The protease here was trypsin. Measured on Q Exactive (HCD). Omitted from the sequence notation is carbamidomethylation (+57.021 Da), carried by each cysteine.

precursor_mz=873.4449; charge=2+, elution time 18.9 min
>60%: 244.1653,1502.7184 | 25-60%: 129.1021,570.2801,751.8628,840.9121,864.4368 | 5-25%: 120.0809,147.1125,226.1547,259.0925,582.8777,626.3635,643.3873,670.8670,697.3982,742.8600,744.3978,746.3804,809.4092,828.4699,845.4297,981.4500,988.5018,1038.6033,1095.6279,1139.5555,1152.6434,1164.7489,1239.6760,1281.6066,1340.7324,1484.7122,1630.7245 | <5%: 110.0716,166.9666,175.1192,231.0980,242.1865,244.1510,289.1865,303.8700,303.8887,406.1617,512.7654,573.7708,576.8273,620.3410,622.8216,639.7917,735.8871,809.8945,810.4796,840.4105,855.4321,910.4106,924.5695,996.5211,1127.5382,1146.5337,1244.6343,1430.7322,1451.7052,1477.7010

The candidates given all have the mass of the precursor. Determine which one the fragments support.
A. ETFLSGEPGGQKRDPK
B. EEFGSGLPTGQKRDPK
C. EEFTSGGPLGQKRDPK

Answer: C, EEFTSGGPLGQKRDPK.

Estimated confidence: confident
Interpreted peaks: 120.0809 immonium F, 129.1021 y1-H2O, 147.1125 y1, 226.1547 y2-H2O, 231.0980 a2, 244.1653 y2, 259.0925 b2, 406.1617 b3, 576.8273 y11²⁺, 620.3410 y12²⁺, 626.3635 y5-NH3, 643.3873 y5, 670.8670 y13²⁺, 735.8871 y14-NH3²⁺, 742.8600 b14-H2O²⁺, 744.3978 y14²⁺, 751.8628 b14²⁺, 828.4699 y7, 864.4368 precursor-H2O²⁺, 1038.6033 y9, 1095.6279 y10, 1152.6434 y11, 1239.6760 y12, 1340.7324 y13, 1484.7122 b14-H2O, 1502.7184 b14